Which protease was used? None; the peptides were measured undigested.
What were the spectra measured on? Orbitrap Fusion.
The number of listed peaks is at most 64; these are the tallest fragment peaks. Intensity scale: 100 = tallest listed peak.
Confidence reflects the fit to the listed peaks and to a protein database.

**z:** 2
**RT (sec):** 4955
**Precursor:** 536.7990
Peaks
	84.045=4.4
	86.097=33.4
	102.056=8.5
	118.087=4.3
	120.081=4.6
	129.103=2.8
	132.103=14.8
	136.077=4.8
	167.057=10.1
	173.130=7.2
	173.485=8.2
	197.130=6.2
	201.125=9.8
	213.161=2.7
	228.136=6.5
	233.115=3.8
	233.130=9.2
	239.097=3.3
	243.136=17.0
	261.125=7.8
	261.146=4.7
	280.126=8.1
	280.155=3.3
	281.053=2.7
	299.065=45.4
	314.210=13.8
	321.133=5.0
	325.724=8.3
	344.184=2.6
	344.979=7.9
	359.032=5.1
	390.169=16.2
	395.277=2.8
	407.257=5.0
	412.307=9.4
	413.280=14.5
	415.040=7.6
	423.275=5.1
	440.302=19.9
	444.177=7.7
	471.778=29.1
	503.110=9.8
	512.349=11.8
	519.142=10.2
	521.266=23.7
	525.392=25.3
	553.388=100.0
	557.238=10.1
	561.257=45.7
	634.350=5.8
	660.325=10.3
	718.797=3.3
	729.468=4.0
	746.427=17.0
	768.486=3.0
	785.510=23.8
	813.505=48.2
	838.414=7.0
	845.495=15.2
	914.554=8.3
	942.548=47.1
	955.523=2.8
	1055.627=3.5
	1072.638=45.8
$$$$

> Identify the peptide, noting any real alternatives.
SLLVVPGSSDV [firm, 99%]

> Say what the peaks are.
118.087 is y1, 233.115 is y2, 561.257 is y6, 660.325 is y7, 201.125 is b2, 314.210 is b3, 413.280 is b4, 512.349 is b5, 955.523 is b10, 173.130 is a2, 86.097 is L/I immonium
Looks chimeric with: RLAVLPYEL [z=2] - 132.103 is y1, 261.146 is y2, 440.302 is b4, 521.266 is y4, 553.388 is b5, 634.350 is y5, 813.505 is b7, 942.548 is b8